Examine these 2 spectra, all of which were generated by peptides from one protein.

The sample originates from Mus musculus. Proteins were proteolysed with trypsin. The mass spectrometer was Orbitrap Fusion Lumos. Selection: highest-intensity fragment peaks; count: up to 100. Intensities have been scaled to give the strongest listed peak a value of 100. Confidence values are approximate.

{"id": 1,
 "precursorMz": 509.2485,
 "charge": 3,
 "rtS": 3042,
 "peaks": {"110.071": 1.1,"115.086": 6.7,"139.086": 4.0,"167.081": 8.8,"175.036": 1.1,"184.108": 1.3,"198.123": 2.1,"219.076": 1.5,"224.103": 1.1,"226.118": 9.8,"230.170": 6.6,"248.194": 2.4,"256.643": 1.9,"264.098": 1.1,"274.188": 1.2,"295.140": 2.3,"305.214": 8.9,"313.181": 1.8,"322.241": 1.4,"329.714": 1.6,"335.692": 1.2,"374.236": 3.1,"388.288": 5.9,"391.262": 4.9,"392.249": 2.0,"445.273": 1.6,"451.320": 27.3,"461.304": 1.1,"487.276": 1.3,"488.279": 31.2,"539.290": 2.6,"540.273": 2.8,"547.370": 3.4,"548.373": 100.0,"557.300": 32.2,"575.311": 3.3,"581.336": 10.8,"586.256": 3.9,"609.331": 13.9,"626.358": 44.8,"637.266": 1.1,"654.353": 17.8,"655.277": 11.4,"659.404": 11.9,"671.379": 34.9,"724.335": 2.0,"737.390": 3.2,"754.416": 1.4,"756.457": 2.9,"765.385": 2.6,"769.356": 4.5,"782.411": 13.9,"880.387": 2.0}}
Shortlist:
#1 [+304.2071]-S[+79.9663]NS[+79.9663]PQPK[+304.2071] (0.99)
Peak annotations:
* 198.12 = internal PQ-CO
* 226.12 = internal PQ
* 305.21 = intact tag
* 451.32 = y1
* 488.28 = b2-H3PO4
* 548.37 = y2
* 586.26 = b2
* 655.28 = b3-H3PO4
* 659.40 = y3-NH3
* 756.46 = y4-NH3
* 880.39 = b5-H3PO4

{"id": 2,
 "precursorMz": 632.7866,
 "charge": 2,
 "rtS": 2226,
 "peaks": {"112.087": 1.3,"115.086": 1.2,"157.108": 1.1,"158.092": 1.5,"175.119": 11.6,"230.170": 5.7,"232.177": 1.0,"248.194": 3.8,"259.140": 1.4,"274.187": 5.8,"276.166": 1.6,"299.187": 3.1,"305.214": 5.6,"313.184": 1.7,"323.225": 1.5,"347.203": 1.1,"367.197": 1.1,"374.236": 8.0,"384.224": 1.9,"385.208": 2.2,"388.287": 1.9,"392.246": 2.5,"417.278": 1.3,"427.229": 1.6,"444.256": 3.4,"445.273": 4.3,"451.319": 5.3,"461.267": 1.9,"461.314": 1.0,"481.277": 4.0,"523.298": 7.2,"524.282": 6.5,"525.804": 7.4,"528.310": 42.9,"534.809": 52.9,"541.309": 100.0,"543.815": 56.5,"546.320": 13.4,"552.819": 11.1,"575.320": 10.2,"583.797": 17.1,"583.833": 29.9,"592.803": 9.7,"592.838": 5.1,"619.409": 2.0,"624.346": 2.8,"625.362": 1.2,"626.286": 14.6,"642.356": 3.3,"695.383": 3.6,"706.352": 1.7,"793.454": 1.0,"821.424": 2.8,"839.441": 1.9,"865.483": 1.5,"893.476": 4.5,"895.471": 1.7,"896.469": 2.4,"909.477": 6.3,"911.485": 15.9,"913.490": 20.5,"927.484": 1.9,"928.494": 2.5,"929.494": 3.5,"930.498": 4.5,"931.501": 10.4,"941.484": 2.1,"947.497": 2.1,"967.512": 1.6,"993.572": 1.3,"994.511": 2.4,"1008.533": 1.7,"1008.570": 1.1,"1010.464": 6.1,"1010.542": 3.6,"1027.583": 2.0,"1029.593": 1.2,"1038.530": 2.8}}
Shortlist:
#1 [+304.2071]-S[+79.9663]AT[+79.9663]PPATR (0.99)
Peak annotations:
* 112.09 = immonium R-NH3
* 157.11 = y1-H2O
* 158.09 = y1-NH3
* 175.12 = y1
* 259.14 = y2-NH3
* 276.17 = y2
* 305.21 = intact tag
* 347.20 = y3
* 367.20 = internal PPAT
* 427.23 = y4-NH3
* 444.26 = y4
* 445.27 = b2-H3PO4
* 523.30 = y5-H2O
* 524.28 = y5-NH3
* 541.31 = y5
* 583.80 = prec-H3PO4++
* 624.35 = y6-H3PO4
* 626.29 = b3-H3PO4
* 695.38 = y7-H3PO4

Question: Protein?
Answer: Serine/arginine repetitive matrix protein 2 (Srrm2, Q8BTI8).